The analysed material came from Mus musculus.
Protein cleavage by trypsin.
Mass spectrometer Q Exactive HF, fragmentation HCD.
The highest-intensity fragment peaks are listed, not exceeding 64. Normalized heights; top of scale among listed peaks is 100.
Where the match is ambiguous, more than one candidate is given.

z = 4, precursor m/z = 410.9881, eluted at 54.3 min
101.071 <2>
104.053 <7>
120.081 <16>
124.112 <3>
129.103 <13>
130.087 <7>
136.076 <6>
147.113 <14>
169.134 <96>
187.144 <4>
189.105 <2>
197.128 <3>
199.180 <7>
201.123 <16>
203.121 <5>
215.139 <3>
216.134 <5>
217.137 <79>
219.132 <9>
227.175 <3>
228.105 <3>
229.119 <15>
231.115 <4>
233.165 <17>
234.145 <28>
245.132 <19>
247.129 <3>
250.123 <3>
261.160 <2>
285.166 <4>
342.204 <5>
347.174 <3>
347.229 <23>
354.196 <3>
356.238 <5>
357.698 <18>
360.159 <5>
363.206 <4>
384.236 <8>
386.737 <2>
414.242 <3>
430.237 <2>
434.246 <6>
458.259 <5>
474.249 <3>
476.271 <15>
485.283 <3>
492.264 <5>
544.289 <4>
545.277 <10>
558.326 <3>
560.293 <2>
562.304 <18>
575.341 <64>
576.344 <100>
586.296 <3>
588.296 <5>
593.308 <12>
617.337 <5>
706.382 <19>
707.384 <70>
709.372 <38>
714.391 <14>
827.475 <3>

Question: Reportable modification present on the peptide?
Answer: Modifications to report: none.

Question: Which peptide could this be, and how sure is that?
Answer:
#1 RAGVTCIILPAENRK [confident]

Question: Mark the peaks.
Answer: 129.103 (y(1)-18), 130.087 (y(1)-17), 147.113 (y(1)), 285.166 (b(3)), 356.238 (a(4)), 357.698 (y(6)^2), 384.236 (b(4)), 414.242 (y(7)^2), 485.283 (b(5)), 588.296 (b(6)), 617.337 (y(5)), 714.391 (y(6)), 827.475 (y(7))

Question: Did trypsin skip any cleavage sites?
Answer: 2, namely after R1 and R14.

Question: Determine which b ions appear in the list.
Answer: b3, b4, b5 and b6.

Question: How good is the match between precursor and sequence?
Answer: Calculated m/z: 410.9871; error: +2.5 ppm.

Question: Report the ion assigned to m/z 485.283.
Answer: The peak at m/z 485.283 belongs to b(5), i.e. the first 5 residues (RAGVT), charge 1+.